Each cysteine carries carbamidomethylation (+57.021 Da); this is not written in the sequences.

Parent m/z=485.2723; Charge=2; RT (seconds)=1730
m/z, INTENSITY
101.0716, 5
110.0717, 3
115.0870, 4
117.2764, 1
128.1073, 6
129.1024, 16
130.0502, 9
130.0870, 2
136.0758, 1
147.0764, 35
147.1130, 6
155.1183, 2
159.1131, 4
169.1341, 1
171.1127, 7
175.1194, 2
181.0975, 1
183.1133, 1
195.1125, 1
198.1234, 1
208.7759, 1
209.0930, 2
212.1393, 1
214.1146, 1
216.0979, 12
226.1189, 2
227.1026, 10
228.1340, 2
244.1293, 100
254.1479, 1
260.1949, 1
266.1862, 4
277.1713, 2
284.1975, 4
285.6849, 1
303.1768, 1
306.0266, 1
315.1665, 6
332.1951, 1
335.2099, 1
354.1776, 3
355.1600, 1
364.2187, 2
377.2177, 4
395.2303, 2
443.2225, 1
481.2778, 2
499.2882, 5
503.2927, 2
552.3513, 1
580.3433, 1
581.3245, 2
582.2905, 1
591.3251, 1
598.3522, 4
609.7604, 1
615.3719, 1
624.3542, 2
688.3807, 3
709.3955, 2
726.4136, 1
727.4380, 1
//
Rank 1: [Acetyl]-LKSQVQPQ (0.90)
Mods: acetylation on the N-terminus; Formula: C42H72N12O14; Theoretical neutral mass: 968.5291 Da; Mass error: +1.0 ppm; Matched intensity: 70%; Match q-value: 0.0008; Taxon: Homo sapiens; Measured neutral mass: 968.530 Da; Residues whose order the peaks leave open: L1-K2, S3-Q4
Peak labels:
mz,ion
147.0764,y1
244.1293,y2
284.1975,b2
499.2882,b4
598.3522,b5
726.4136,b6
130.0502,y1-NH3
226.1189,y2-H2O
227.1026,y2-NH3
354.1776,y3-H2O
355.1600,y3-NH3
582.2905,y5-NH3
266.1862,b2-H2O
481.2778,b4-H2O
580.3433,b5-H2O
581.3245,b5-NH3
128.1073,a1
216.0979,int. SQ
228.1340,int. QV
315.1665,int. SQV
443.2225,int. SQVQ
101.0716,immonium Q

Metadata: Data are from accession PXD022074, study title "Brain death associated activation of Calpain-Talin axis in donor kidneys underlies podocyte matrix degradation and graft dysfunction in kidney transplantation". The biological source of the sample is Homo sapiens. The sample: run type: fraction series; material: kidney cortex biopsy, pooled; fraction: gel slice 16. Digestion protease: trypsin. For these measurements the instrument was Q Exactive HF.